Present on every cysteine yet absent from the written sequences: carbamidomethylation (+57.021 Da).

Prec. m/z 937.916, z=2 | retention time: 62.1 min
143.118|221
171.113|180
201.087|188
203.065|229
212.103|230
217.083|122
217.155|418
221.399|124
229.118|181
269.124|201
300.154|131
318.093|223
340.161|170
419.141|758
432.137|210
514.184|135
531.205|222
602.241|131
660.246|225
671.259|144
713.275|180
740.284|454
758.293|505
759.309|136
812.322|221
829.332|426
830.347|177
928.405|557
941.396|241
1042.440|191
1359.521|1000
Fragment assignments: y2 (217.155) | b2 (203.065) | b3 (318.093) | b4 (419.141) | b8 (758.293) | b9 (829.332) | b10 (928.405) | b11 (1042.440) | b14 (1359.521) | b8-H2O (740.284) | AV-CO internal (143.118) | AV internal (171.113) | EA internal (201.087) | PN internal (212.103) | DT internal (217.083) | VE internal (229.118) | PNG internal (269.124) | VEA internal (300.154) | PNGA internal (340.161) | NSDD internal (432.137)
Proposed peptides:
#1 SDDTPNGAAVNSDDVEAVV (99%)
Theoretical neutral mass: 1873.8177 Da; Intensity explained: 77%; Bond coverage: 9 of 18; Protein's organism: Solanum lycopersicum; Measured neutral mass: 1873.817 Da

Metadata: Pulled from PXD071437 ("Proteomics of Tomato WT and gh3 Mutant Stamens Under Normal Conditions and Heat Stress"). Biological source: Solanum lycopersicum. Experimental condition: strain: Micro-Tom; material: stamens from 10 mm floral buds. Cleaved with trypsin. The mass spectrometer used for acquisition was Q Exactive.